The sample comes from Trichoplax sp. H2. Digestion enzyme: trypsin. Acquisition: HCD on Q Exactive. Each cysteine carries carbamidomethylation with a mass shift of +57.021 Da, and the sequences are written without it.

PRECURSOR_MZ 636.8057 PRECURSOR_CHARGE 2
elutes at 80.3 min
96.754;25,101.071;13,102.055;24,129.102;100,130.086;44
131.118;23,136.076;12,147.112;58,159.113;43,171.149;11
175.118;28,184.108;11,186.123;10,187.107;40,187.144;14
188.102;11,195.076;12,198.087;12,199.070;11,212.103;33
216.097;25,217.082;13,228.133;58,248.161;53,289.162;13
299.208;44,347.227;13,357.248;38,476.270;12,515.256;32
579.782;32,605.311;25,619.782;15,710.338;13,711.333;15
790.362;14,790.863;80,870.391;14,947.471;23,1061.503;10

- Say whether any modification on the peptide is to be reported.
  No, nothing to report.

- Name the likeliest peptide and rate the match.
  NPNDNLEEVTK
Est. probability: 0.99

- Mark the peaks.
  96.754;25 ?,101.071;13 ?,102.055;24 immonium E,129.102;100 y1-H2O+,130.086;44 y1-NH3+
131.118;23 ?,136.076;12 ?,147.112;58 y1+,159.113;43 ?,171.149;11 ?
175.118;28 ?,184.108;11 a2+,186.123;10 ?,187.107;40 ?,187.144;14 ?
188.102;11 ?,195.076;12 b2-NH3+,198.087;12 ?,199.070;11 ?,212.103;33 b2+
216.097;25 ?,217.082;13 ?,228.133;58 ?,248.161;53 y2+,289.162;13 ?
299.208;44 ?,347.227;13 y3+,357.248;38 ?,476.270;12 y4+,515.256;32 ?
579.782;32 y10++,605.311;25 y5+,619.782;15 ?,710.338;13 ?,711.333;15 ?
790.362;14 ?,790.863;80 ?,870.391;14 ?,947.471;23 y8+,1061.503;10 y9+

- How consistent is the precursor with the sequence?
  -2.0 ppm, based on a calculated m/z of 636.8070.